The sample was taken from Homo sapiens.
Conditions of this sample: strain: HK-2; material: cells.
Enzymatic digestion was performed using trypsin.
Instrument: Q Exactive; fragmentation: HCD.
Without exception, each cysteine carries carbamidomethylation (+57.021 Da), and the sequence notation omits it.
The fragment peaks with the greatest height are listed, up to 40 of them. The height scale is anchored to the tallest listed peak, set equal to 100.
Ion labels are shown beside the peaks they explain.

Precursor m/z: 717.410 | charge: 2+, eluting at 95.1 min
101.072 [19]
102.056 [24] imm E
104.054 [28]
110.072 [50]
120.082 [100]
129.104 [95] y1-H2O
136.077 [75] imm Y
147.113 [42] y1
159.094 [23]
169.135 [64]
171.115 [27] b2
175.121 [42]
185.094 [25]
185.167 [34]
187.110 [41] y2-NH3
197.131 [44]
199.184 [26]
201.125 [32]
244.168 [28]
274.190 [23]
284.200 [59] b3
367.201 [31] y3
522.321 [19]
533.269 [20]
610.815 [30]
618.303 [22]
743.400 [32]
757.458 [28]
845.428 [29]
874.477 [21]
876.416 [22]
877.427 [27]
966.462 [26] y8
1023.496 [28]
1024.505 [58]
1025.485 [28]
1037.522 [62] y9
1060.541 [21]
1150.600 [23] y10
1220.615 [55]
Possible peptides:
  IGLLADEIEIYGK (secure)
PTMs: none; Chemical formula: C66H108N14O21; Calculated monoisotopic mass: 1432.7813 Da; Bonds covered: 6 of 12; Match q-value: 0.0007; Taxon: Homo sapiens; Precursor neutral mass: 1432.805 Da; Cleavage: one end was not made by the enzyme; Stretches of unproven order: I1-G2, D6-I10, Y11-G12